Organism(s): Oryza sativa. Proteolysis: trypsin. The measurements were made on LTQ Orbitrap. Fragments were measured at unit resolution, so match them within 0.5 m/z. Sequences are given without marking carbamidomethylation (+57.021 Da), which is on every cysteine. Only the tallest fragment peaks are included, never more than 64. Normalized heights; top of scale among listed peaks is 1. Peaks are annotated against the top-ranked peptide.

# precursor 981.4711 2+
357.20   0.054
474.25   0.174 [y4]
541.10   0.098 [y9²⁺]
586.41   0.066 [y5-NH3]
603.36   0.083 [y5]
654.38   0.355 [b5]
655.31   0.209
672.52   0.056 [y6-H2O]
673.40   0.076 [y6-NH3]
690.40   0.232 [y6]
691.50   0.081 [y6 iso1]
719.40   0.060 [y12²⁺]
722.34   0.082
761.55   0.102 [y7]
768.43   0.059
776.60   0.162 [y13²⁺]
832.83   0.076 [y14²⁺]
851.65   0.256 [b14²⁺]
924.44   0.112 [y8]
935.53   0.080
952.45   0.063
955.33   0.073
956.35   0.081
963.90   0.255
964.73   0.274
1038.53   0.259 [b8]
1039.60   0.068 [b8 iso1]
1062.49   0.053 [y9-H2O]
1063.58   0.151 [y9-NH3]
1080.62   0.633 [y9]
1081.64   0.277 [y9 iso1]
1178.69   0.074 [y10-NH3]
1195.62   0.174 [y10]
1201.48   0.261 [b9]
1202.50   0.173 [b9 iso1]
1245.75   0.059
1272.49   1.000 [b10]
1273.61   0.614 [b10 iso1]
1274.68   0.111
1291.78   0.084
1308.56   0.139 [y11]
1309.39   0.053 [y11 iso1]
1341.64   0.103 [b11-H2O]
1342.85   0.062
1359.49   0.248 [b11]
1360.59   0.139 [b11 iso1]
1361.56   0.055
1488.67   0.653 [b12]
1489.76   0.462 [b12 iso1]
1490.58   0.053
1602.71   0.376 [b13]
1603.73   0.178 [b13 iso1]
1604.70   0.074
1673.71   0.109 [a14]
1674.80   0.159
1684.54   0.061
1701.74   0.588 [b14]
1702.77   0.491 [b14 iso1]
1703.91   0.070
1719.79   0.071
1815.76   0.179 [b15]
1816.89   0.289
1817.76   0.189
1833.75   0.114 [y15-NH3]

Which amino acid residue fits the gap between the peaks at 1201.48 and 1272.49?
The two peaks differ by 71.01; this matches alanine (A), residue mass 71.04.

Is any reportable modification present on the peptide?
Yes; cyclisation to pyroglutamate on the N-terminus.

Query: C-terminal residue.
Lysine, symbol K.

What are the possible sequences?
[Gln->pyro-Glu]-QWLNEIDRYASENVNK (confidence 0.99)

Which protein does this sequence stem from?
Ras-related protein RIC1 (RIC1, P40392), residues 101 to 116.

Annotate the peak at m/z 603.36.
Ion y5 is the peak at m/z 603.36: the last 5 residues (ENVNK), charge 1+.

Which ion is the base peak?
Ion: b10. m/z: 1272.49. Corresponds to the first 10 residues (QWLNEIDRYA), charge 1+.